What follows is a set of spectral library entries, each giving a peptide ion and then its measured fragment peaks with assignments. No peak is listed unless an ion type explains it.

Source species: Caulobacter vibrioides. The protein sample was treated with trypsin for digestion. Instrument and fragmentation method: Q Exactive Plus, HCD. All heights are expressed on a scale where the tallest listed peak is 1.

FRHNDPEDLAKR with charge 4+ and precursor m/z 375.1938
1) peak 335.656 1.000 (b5 2+)
2) peak 175.119 0.851 (y1)
3) peak 120.081 0.743 (F immonium)
4) peak 303.214 0.592 (y2)
5) peak 414.731 0.583 (y7 2+)
6) peak 670.306 0.534 (b5)
7) peak 342.129 0.514 (internal DPE)
8) peak 506.217 0.494 (b8 2+)
9) peak 110.072 0.469 (H immonium)
10) peak 244.171 0.401 (y4 2+)
11) peak 602.362 0.367 (y5)
12) peak 731.409 0.327 (y6)
13) peak 287.151 0.327 (b2-NH3)
14) peak 304.176 0.319 (b2)
15) peak 199.108 0.318 (internal PE-CO)
16) peak 278.143 0.316 (b4 2+)
17) peak 327.143 0.309 (b5-NH3 2+)
18) peak 441.236 0.292 (b3)
19) peak 487.334 0.254 (y4)
20) peak 227.102 0.235 (internal PE)
21) peak 448.705 0.213 (b7 2+)
22) peak 555.277 0.197 (b4)
23) peak 187.629 0.139 (y3 2+)
24) peak 497.704 0.122 (b8-NH3 2+)
25) peak 221.121 0.122 (b3 2+)
26) peak 384.181 0.117 (b6 2+)
27) peak 158.092 0.067 (y1-NH3)
28) peak 301.684 0.063 (y5 2+)
29) peak 653.282 0.062 (b5-NH3)
30) peak 523.236 0.057 (internal RHND)
31) peak 326.648 0.056 (b5-H2O 2+)
32) peak 366.205 0.052 (y6 2+)
33) peak 202.082 0.051 (internal ND-CO)
34) peak 1011.425 0.051 (b8)
35) peak 112.088 0.048 (R-NH3 immonium)
36) peak 252.109 0.047 (internal HN)
37) peak 367.132 0.045 (internal HND)
38) peak 440.190 0.044 (b7-NH3 2+)
39) peak 457.155 0.042 (internal DPED)
40) peak 286.187 0.042 (y2-NH3)
41) peak 276.823 0.040 (y7 3+)
42) peak 230.077 0.040 (internal ND)
43) peak 370.940 0.036 (precursor-NH3 4+)
How sure: 99%

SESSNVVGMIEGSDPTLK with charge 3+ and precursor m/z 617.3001
1) peak 458.297 1.000 (y4)
2) peak 717.378 0.579 (y7)
3) peak 846.423 0.456 (y8)
4) peak 215.139 0.310 (internal TL)
5) peak 189.087 0.295 (a2)
6) peak 260.196 0.226 (y2)
7) peak 217.082 0.212 (b2)
8) peak 440.287 0.167 (y4-H2O)
9) peak 959.505 0.161 (y9)
10) peak 604.258 0.157 (b6)
11) peak 243.134 0.142 (internal IE)
12) peak 187.144 0.139 (internal TL-CO)
13) peak 760.350 0.118 (b8)
14) peak 1147.575 0.112 (y11)
15) peak 388.183 0.111 (internal SSNV)
16) peak 586.249 0.111 (b6-H2O)
17) peak 147.113 0.111 (y1)
18) peak 828.404 0.110 (y8-H2O)
19) peak 171.113 0.108 (internal PT-CO)
20) peak 129.103 0.108 (y1-H2O)
21) peak 181.097 0.108 (internal PT-H2O)
22) peak 289.115 0.090 (internal SSN)
23) peak 217.136 0.064 (internal MI-CO)
24) peak 660.353 0.062 (y6)
25) peak 587.237 0.052 (b6-NH3)
26) peak 487.178 0.046 (b5-H2O)
27) peak 361.244 0.043 (y3)
28) peak 742.335 0.041 (b8-H2O)
29) peak 130.086 0.036 (y1-NH3)
30) peak 743.318 0.036 (b8-NH3)
31) peak 245.130 0.034 (internal MI)
32) peak 199.108 0.030 (internal PT)
How sure: 99%

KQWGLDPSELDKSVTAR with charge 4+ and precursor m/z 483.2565
1) peak 601.825 1.000 (y11 2+)
2) peak 533.302 0.787 (y5)
3) peak 553.297 0.688 (y10 2+)
4) peak 500.261 0.531 (b4)
5) peak 776.426 0.495 (y7)
6) peak 446.271 0.447 (y4)
7) peak 347.204 0.425 (y3)
8) peak 661.396 0.396 (y6)
9) peak 728.374 0.384 (b6)
10) peak 159.092 0.383 (W immonium)
11) peak 175.119 0.189 (y1)
12) peak 445.257 0.181 (y8 2+)
13) peak 217.082 0.174 (internal SE)
14) peak 509.781 0.167 (y9 2+)
15) peak 544.292 0.150 (y10-H2O 2+)
16) peak 239.150 0.149 (b2-H2O)
17) peak 240.133 0.146 (b2-NH3)
18) peak 659.338 0.146 (y12 2+)
19) peak 889.510 0.144 (y8)
20) peak 472.219 0.138 (internal WGLD)
21) peak 171.112 0.137 (internal GL)
22) peak 401.551 0.130 (y11 3+)
23) peak 1105.589 0.127 (y10)
24) peak 157.097 0.127 (internal PS-CO)
25) peak 185.093 0.125 (internal PS)
26) peak 613.349 0.118 (b5)
27) peak 143.118 0.100 (internal GL-CO)
How sure: 99%

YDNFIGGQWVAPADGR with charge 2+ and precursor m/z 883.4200
1) peak 1113.535 1.000 (y11)
2) peak 232.140 0.809 (y2)
3) peak 515.256 0.700 (y5)
4) peak 586.292 0.650 (y6)
5) peak 136.076 0.447 (Y immonium)
6) peak 1226.627 0.263 (y12)
7) peak 871.431 0.236 (y8)
8) peak 279.098 0.198 (b2)
9) peak 1056.533 0.171 (y10)
How sure: 99%